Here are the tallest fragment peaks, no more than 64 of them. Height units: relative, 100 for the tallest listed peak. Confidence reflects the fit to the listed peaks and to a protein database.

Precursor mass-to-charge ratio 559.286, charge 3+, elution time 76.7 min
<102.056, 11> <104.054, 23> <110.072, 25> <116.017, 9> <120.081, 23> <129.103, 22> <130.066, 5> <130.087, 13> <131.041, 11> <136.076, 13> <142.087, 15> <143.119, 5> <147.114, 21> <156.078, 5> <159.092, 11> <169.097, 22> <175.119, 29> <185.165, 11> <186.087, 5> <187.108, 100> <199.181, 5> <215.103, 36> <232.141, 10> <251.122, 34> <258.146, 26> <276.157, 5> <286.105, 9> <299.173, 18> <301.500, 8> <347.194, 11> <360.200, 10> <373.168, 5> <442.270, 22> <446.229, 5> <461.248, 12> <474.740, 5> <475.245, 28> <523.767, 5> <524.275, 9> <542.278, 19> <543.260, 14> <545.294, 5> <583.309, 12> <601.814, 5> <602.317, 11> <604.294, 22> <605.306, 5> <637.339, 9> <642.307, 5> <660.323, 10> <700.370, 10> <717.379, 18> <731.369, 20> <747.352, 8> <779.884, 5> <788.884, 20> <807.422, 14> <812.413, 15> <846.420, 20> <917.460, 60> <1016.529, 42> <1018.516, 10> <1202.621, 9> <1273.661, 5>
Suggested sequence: VDSTAK(cm)VAEIEQAEK 0.75; or other 0.25
Observed mass: 1674.836 Da
Assigned peaks: [(147.114, "y1"), (276.157, "y2"), (347.194, "y3"), (475.245, "y4"), (604.294, "y5"), (717.379, "y6"), (846.420, "y7"), (917.460, "y8"), (1016.529, "y9"), (1202.621, "y10"), (601.814, "y10^2"), (1273.661, "y11"), (637.339, "y11^2"), (731.369, "y13^2"), (788.884, "y14^2"), (215.103, "b2"), (660.323, "b6"), (129.103, "y1-H2O"), (130.087, "y1-NH3"), (258.146, "y2-H2O"), (130.066, "y2-NH3^2"), (779.884, "y14-H2O^2"), (642.307, "b6-H2O"), (812.413, "b8-H2O"), (187.108, "a2"), (446.229, "int STAK(cm)"), (102.056, "immonium E")]

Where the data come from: The sample: organism: Gallus gallus; fraction: high-pH fraction 7. Cleavage enzyme: trypsin. Tandem mass spectra were obtained on Q Exactive by means of HCD fragmentation.